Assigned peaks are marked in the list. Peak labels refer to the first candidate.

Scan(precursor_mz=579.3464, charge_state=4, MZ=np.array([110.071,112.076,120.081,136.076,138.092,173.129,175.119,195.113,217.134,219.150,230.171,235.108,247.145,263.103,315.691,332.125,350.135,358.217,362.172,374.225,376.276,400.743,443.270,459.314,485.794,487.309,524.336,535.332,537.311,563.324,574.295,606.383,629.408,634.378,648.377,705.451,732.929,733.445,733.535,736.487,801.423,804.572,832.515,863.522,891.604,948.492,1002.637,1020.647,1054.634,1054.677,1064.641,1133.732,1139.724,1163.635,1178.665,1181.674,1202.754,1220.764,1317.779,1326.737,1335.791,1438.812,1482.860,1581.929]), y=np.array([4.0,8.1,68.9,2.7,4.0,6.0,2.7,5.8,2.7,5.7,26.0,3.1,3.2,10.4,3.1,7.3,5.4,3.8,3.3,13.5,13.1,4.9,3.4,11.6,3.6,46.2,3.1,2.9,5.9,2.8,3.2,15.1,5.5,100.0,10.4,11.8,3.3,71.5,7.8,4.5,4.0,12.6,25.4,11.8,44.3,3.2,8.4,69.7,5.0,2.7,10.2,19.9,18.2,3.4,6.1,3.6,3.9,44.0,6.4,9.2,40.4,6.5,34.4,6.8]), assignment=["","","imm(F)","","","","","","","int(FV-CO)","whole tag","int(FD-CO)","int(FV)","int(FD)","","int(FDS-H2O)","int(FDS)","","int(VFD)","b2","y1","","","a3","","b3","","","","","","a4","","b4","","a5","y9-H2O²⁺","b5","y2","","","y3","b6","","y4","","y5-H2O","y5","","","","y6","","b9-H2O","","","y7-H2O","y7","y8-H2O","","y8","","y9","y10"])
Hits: {"[+229.1629]-GSIFVVFDSIESAK[+229.1629]K[+229.1629]": 0.99}
Mods: a TMT 6/10/11-plex tag on the N-terminus, a TMT 6/10/11-plex tag on K14 and a TMT 6/10/11-plex tag on K15
Elemental formula: C99[13C]12H179N20[15N]3O29
Precursor neutral mass: 2313.356 Da
Order not fixed by the main ion series: G1-S2

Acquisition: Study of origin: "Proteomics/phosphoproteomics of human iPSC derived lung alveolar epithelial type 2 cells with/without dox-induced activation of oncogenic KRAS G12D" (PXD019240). The sample originates from Homo sapiens. Conditions of this sample: strain: iPSC line with NKX2-1 GFP and SFTPC tdTomato reporters; material: iPSC-derived alveolar epithelial type 2 cells; genotype: doxycycline-inducible KRAS G12D in AAVS1; extract: whole proteome; tmt mix: doxycycline vs vehicle. Proteolytic enzyme: trypsin. MS used: Q Exactive HF-X. Where isotope peaks gave a fragment's charge, it was converted to its singly charged m/z.